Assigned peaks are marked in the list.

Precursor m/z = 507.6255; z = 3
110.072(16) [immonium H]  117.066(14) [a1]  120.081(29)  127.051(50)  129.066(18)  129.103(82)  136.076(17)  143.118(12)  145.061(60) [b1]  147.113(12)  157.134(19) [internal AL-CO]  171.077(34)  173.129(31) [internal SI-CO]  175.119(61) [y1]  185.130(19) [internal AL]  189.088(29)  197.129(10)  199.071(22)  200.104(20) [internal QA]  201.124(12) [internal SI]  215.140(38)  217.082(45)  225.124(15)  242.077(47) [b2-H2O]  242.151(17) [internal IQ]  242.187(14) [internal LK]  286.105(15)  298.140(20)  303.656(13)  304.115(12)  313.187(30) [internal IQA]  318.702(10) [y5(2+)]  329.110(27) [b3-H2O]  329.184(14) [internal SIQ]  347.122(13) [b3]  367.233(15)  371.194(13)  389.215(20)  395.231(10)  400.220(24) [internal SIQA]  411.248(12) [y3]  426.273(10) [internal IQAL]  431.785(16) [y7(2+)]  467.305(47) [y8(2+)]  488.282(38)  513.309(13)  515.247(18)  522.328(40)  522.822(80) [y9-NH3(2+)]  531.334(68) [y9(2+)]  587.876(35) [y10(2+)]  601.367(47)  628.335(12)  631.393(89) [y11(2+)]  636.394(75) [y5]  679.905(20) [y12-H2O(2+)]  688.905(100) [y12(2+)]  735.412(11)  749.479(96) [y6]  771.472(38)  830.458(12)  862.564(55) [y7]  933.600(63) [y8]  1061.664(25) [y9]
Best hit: [+43.0058]-TDSIQALLKPHVR (prob. 0.90)
Elemental formula: C66H113N21O20 | Bonds covered: 10 of 12 | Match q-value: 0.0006 | Measured neutral mass: 1519.855 Da

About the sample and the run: The origin of the sample is Burkholderia sp. H5.7(2011). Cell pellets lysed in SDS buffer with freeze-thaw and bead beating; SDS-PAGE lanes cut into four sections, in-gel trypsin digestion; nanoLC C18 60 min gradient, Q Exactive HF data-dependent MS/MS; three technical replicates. The protease used was trypsin.